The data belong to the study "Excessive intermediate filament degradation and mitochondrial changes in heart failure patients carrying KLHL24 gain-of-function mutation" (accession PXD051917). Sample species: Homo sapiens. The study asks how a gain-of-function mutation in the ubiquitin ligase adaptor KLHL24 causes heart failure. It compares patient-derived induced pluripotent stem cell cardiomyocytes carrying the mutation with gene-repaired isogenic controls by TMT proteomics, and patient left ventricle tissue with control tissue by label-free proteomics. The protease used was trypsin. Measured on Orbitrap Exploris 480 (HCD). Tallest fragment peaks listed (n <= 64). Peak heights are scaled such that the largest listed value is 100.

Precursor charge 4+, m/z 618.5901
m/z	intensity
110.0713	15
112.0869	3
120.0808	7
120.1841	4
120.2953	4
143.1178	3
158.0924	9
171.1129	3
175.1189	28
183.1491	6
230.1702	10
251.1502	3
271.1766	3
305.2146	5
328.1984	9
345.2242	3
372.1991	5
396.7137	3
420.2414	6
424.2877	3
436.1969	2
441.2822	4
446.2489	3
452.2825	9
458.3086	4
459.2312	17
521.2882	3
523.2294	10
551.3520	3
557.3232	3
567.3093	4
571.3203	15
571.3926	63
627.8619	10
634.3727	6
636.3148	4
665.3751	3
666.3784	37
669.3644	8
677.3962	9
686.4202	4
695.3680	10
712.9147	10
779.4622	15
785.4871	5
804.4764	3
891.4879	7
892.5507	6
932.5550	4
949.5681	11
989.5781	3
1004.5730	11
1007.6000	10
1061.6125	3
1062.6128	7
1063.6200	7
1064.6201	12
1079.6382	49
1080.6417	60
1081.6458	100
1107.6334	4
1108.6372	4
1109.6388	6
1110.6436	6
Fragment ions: 175.1189 = y1 +R | 436.1969 = y4 +GGM(+15.99) | 523.2294 = y5 +S | 636.3148 = y6 +L | 420.2414 = b1 +(+304.21)-D | 567.3093 = b2 +F | 695.3680 = b3 +Q | 891.4879 = b5 +PV | 1004.5730 = b6 +L | 571.3203 = b7^2 +H | 627.8619 = b8^2 +L | 677.3962 = b9^2 +V | 712.9147 = b10^2 +A | 158.0924 = y1-NH3 | 372.1991 = y4-CH4SO | 459.2312 = y5-CH4SO | 669.3644 = y7-CH4SO | 110.0713 = immonium H | 112.0869 = immonium R-NH3 | 120.0808 = immonium F | 305.2146 = tag ion
Rank 1: (+304.21)-DFQPVLHLVALNSPLSGGM(+15.99)R
Match confidence: 99%
Mods: a TMTpro tag on the N-terminus and oxidation on M19
Calculated monoisotopic mass: 2470.3327 Da
Mass error: -0.6 ppm
Intensity explained: 28%
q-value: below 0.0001
Protein match: Collagen alpha-1(XVIII) chain (COL18A1, P39060)
Protein positions: 1576-1595
Taxon: Homo sapiens
Measured neutral mass: 2470.331 Da
Order not fixed by the main ion series: P4-V5, L11-P14, G17-M19
Another precursor seems to contribute: (+304.21)-FVDILGLR/2 at m/z 618.89, with 345.2242 = y3 | 458.3086 = y4 | 551.3520 = b2 | 571.3926 = y5 | 666.3784 = b3 | 686.4202 = y6 | 779.4622 = b4 | 785.4871 = y7 | 892.5507 = b5 | 949.5681 = b6